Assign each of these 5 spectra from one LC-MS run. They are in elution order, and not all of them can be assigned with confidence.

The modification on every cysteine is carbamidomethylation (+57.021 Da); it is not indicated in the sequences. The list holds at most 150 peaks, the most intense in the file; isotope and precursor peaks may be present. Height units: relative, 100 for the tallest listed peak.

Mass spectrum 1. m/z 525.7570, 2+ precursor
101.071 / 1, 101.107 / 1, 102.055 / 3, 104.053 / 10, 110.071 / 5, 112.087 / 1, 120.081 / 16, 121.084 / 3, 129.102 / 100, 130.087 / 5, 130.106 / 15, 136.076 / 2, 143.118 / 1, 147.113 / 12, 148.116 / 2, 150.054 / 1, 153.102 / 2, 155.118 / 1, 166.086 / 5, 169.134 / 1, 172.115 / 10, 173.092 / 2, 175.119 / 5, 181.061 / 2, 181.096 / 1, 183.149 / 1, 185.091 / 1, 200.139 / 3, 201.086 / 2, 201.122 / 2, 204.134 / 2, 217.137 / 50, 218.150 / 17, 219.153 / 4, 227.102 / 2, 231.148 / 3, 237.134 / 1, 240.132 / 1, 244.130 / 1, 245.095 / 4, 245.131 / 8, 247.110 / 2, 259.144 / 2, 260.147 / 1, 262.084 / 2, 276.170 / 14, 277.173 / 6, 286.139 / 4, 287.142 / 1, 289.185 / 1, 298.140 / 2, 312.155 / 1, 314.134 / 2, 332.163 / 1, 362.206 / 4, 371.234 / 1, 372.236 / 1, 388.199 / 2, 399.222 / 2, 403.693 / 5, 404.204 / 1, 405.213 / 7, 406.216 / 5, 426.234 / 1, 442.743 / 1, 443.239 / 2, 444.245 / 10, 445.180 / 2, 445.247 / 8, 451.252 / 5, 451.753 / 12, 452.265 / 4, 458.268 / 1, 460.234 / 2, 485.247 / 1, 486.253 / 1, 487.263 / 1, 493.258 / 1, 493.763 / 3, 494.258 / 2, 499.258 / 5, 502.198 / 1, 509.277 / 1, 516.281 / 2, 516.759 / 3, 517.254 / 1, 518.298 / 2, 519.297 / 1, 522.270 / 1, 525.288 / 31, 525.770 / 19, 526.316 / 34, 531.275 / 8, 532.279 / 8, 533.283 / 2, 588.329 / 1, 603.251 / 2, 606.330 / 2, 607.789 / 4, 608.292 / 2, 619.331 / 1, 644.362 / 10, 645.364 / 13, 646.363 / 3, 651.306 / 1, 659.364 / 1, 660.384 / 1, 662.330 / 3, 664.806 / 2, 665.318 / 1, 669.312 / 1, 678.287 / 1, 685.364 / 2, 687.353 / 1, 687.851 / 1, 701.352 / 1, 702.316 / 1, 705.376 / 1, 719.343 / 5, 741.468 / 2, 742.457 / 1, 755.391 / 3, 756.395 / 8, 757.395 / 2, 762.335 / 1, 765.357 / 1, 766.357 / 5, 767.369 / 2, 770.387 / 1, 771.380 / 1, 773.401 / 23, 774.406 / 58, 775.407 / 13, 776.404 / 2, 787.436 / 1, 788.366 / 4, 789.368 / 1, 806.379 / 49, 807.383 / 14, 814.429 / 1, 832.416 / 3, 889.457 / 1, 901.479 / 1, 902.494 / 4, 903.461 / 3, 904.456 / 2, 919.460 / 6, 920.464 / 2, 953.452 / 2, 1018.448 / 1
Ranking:
#1 MISGYHGTGK: secure, 99%
Precursor mass error: +2.9 ppm
Backbone bonds with an ion: 8 of 9
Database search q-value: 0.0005
Measured neutral mass: 1049.499 Da
Cleavage: one end was not made by the enzyme
Order not shown by the fragments: G7-T8
Fragment ions:
147.11  y1
204.13  y2
362.21  y4
499.26  y5
662.33  y6
719.34  y7
806.38  y8
403.69  y8++
919.46  y9
460.23  y9++
245.13  b2
332.16  b3
129.10  y1-H2O
130.09  y1-NH3
702.32  y7-NH3
788.37  y8-H2O
217.14  a2
445.18  int. SGYH
101.11  K immonium
104.05  M immonium
110.07  H immonium
136.08  Y immonium
130.11  y1-H2O iso1
148.12  y1 iso1
789.37  y8-H2O iso1
807.38  y8 iso1
920.46  y9 iso1

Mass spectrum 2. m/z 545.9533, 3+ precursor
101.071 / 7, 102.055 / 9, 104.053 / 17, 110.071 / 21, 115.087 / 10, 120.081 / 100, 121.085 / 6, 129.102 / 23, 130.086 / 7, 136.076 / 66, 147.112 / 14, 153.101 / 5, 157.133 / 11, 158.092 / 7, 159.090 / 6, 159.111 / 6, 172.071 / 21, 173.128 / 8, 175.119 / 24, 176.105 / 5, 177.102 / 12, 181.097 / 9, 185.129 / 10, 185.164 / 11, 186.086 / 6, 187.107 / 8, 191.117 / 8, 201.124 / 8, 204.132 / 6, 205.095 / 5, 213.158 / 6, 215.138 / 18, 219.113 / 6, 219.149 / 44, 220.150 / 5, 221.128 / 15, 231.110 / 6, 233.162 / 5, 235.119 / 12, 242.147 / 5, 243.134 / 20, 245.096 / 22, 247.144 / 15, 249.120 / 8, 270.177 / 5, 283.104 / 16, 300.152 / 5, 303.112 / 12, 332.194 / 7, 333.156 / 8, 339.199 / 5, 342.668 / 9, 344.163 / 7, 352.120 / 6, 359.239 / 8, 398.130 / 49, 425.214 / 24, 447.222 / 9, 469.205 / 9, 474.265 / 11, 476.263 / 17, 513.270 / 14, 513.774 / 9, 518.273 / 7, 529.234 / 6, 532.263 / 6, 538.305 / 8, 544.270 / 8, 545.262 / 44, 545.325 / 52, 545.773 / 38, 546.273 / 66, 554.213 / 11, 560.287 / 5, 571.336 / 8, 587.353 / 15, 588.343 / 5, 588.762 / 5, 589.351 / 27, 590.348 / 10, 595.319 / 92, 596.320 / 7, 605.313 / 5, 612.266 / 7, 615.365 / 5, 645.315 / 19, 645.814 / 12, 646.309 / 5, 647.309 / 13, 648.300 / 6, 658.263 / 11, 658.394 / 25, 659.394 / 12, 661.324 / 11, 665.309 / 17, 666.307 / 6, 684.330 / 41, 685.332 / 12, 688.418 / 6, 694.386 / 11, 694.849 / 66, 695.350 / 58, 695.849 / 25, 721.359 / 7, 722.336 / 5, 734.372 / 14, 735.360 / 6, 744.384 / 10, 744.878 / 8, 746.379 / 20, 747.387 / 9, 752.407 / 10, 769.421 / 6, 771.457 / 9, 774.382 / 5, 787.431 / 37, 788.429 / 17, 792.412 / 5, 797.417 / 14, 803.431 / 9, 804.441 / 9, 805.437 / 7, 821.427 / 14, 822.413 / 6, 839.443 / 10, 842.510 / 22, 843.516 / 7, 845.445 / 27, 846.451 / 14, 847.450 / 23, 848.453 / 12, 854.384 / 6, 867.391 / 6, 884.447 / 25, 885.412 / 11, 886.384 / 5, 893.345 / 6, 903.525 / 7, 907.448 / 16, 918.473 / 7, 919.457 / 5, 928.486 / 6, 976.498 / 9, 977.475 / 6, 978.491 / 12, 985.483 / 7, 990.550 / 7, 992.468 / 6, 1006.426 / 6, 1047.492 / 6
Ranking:
#1 HPLQLYSLGTPN[Ammonia-loss]GQK: favoured, 70%
Measured neutral mass: 1634.838 Da
Fragment ions:
147.11  y1
332.19  y3
684.33  y7
342.67  y7++
797.42  y8
884.45  y9
235.12  b2
476.26  b4
589.35  b5
752.41  b6
839.44  b7
129.10  y1-H2O
130.09  y1-NH3
571.34  b5-H2O
821.43  b7-H2O
822.41  b7-NH3
595.32  b11-H2O++
283.10  int. N[Ammonia-loss]GQ
101.07  Q immonium
110.07  H immonium
136.08  Y immonium
685.33  y7 iso1

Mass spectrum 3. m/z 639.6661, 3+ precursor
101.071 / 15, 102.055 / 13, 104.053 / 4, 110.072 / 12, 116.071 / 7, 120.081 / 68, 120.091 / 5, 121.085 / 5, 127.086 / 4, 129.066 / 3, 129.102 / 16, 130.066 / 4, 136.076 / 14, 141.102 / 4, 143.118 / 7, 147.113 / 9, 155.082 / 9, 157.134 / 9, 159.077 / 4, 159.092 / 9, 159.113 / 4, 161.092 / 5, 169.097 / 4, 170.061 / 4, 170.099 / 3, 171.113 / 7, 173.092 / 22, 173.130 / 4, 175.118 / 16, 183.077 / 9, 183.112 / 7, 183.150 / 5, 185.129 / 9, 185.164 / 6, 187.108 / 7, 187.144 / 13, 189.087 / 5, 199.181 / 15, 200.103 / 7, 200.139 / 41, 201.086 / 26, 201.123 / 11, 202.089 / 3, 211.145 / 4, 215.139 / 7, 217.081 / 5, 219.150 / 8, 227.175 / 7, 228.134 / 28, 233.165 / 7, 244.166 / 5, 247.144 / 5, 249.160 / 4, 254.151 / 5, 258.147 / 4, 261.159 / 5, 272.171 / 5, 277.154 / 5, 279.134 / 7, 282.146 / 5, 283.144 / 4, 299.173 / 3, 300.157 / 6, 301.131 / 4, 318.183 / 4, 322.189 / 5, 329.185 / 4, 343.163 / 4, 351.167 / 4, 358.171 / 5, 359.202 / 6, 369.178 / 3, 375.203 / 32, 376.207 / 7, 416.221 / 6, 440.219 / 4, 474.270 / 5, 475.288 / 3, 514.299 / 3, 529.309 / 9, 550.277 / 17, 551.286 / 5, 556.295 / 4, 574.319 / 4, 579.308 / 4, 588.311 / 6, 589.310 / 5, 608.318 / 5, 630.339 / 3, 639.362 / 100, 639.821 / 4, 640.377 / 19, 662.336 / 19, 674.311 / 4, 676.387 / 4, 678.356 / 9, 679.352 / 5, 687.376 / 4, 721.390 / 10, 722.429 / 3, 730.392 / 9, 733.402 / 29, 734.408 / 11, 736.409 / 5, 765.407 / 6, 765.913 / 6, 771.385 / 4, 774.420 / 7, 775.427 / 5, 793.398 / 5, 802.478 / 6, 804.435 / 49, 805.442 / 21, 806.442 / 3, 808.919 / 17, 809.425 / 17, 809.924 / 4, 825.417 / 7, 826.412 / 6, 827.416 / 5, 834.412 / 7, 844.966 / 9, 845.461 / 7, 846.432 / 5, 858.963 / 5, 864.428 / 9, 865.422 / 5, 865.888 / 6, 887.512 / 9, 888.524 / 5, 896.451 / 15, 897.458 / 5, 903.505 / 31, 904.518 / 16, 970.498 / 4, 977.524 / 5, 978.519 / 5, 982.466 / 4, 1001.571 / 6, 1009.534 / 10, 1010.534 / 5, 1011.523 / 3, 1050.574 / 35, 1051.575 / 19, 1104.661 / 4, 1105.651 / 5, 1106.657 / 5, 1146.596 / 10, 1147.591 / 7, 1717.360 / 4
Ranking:
#1 EAVSAQALHLAFQPMFR via the M+1 peak: secure, 99%
Backbone bonds with an ion: 11 of 16
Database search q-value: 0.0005
Measured neutral mass: 1915.976 Da (M+1 peak)
Order not shown by the fragments: E1-A2, A5-A7, F12-Q13, P14-M15
Fragment ions:
175.12  y1
322.19  y2
550.28  y4
825.42  y6
896.45  y7
1009.53  y8
1146.60  y9
630.34  y10++
765.41  y13++
808.92  y14++
201.09  b2
300.16  b3
721.39  y12-NH3++
183.08  b2-H2O
282.15  b3-H2O
369.18  b4-H2O
440.22  b5-H2O
102.06  a1
173.09  a2
258.15  int. AVS
329.19  int. AVSA
358.17  int. SAQA
101.07  Q immonium
104.05  M immonium
110.07  H immonium
120.08  F immonium
121.09  F immonium iso1
202.09  b2 iso1
765.91  y13++ iso1
809.43  y14++ iso1
809.92  y14++ iso2
897.46  y7 iso1
1010.53  y8 iso1
1147.59  y9 iso1

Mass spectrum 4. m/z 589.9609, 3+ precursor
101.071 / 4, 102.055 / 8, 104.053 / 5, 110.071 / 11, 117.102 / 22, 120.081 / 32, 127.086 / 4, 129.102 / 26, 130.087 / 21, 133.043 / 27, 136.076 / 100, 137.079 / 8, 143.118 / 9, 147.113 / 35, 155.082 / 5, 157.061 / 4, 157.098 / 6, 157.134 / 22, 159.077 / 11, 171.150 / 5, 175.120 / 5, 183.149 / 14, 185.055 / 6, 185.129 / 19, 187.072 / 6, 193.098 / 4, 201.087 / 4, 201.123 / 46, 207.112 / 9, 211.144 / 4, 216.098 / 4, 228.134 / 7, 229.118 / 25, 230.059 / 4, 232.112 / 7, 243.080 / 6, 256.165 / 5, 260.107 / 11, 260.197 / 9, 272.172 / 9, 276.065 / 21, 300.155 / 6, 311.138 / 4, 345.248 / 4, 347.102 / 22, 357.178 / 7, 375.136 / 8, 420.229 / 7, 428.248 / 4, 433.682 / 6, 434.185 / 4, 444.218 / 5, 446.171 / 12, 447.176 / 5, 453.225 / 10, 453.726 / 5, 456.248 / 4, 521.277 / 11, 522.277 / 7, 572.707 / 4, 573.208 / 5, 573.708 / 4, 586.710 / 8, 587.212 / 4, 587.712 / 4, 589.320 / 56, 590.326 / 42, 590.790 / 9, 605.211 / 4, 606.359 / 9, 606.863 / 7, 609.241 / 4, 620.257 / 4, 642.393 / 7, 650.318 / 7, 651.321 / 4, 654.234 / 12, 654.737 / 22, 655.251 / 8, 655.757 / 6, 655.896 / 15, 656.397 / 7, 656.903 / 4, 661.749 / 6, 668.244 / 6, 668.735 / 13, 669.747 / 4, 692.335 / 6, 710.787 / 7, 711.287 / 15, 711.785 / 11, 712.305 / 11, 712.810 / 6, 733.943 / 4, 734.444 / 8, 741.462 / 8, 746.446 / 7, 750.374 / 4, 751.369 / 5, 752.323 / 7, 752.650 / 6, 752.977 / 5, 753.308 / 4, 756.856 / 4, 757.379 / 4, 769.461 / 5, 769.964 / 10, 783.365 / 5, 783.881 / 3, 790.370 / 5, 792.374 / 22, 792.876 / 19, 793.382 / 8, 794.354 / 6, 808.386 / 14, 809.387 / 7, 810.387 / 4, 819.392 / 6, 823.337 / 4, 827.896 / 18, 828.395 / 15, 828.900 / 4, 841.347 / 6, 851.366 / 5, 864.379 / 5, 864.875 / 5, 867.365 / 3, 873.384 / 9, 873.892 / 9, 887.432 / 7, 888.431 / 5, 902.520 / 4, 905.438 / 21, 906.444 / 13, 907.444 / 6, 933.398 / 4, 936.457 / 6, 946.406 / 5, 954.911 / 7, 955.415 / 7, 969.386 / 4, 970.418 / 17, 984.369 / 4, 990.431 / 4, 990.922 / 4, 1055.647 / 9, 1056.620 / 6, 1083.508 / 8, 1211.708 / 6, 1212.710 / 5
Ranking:
#1 LAAEAGLSDLSLEDVVK with a calcium ion in place of two protons (+37.947 Da); the site is not settled: uncertain, 40%
Measured neutral mass: 1766.861 Da
Fragment ions:
147.11  y1
345.25  y3
902.52  y8
692.34  y13++
756.86  y14++
792.37  y15++
827.90  y16++
185.13  b2
256.17  b3
456.25  b5
129.10  y1-H2O
130.09  y1-NH3
783.37  y15-H2O++
819.39  y16-NH3++
157.13  a2
428.25  a5
102.06  E immonium
792.88  y15++ iso1
793.38  y15++ iso2
828.40  y16++ iso1
828.90  y16++ iso2

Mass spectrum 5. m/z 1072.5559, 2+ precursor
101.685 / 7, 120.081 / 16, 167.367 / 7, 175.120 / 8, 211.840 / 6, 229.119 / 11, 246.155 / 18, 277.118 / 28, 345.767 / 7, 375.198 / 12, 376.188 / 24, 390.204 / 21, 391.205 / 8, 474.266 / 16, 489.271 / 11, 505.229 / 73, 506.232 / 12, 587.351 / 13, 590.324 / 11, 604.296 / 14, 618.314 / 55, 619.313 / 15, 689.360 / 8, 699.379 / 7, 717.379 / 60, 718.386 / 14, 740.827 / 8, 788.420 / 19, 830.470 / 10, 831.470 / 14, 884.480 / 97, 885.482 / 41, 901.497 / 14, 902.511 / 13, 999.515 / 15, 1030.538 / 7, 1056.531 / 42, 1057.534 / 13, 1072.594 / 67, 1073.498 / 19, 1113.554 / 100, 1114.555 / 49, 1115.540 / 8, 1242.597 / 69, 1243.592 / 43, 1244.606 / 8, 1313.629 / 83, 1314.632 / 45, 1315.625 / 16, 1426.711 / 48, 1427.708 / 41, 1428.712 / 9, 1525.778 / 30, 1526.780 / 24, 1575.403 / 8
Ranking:
#1 DLFEIVLAEGGDPAEIVEAR via the M+1 peak: secure, 99%
Backbone bonds with an ion: 16 of 19
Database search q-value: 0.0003
Measured neutral mass: 2143.097 Da (M+1 peak)
Order not shown by the fragments: D1-L2, P13-E15
Fragment ions:
175.12  y1
246.16  y2
375.20  y3
474.27  y4
587.35  y5
884.48  y8
999.52  y9
1056.53  y10
1113.55  y11
1242.60  y12
1313.63  y13
1426.71  y14
1525.78  y15
229.12  b2
376.19  b3
505.23  b4
618.31  b5
717.38  b6
830.47  b7
901.50  b8
1030.54  b9
699.38  b6-H2O
277.12  int. FE
390.20  int. LFE
489.27  int. FEIV
120.08  F immonium
391.21  int. LFE iso1
506.23  b4 iso1
619.31  b5 iso1
718.39  b6 iso1
831.47  b7 iso1
885.48  y8 iso1
1057.53  y10 iso1
1114.56  y11 iso1
1243.59  y12 iso1
1244.61  y12 iso2
1314.63  y13 iso1
1315.63  y13 iso2
1427.71  y14 iso1
1428.71  y14 iso2
1526.78  y15 iso1

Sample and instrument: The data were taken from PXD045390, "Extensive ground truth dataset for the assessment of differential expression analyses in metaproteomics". Cleaved with trypsin. Tandem mass spectra were obtained on Orbitrap Exploris 480 by means of HCD fragmentation.